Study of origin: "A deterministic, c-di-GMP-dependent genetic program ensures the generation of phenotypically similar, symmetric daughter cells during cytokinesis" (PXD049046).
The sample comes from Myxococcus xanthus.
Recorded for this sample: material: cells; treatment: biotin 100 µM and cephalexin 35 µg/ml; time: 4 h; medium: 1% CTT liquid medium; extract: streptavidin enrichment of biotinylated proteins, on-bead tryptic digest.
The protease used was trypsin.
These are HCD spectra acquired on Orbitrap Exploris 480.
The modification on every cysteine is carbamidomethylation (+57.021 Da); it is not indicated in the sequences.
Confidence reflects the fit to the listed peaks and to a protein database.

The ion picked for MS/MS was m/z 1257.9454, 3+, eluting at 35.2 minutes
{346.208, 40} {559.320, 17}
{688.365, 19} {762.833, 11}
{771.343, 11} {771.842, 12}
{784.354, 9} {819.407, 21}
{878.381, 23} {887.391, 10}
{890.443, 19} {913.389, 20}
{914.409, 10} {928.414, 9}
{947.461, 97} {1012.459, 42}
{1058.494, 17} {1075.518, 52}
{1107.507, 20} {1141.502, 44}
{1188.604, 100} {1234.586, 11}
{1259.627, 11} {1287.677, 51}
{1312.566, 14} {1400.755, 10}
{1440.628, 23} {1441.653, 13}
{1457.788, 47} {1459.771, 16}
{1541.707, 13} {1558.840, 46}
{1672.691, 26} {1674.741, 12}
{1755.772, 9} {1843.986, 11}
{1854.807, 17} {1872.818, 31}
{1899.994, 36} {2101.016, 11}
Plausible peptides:
* TTLSHDEEVEGNQTMTVGGNLTGLVLQGAMENVGAAK, 99%
Formula: C156H259N45O59S2
Monoisotopic mass: 3770.8091 Da
Share of listed intensity explained: 90%
Backbone bonds with an ion: 22 of 36
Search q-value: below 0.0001
Source protein: Rhs element Vgr family protein (MXAN_5573, Q1D0W1)
Protein positions: 565-601
Species: Myxococcus xanthus
Measured neutral mass: 3770.814 Da
Residues whose order the peaks leave open: T1-E7, G11-N12, G18-L21, N32-V33, G34-K37
What each peak is: 346.208 -> y4, 559.320 -> y6, 688.365 -> y7, 762.833 -> b14-NH3++, 771.343 -> b14++, 771.842 -> b14++ M+1, 784.354 -> b7, 819.407 -> y8, 878.381 -> b16-H2O++, 887.391 -> b16++, 890.443 -> y9, 913.389 -> b8, 928.414 -> b17-NH3++, 947.461 -> y10, 1012.459 -> b9, 1058.494 -> y11-NH3, 1075.518 -> y11, 1107.507 -> b21++, 1141.502 -> b10, 1188.604 -> y12, 1234.586 -> b24-NH3++, 1287.677 -> y13, 1312.566 -> b12, 1400.755 -> y14, 1440.628 -> b13, 1457.788 -> y15, 1558.840 -> y16, 1672.691 -> b15, 1755.772 -> b16-H2O, 1854.807 -> b17-H2O, 1872.818 -> b17, 1899.994 -> y20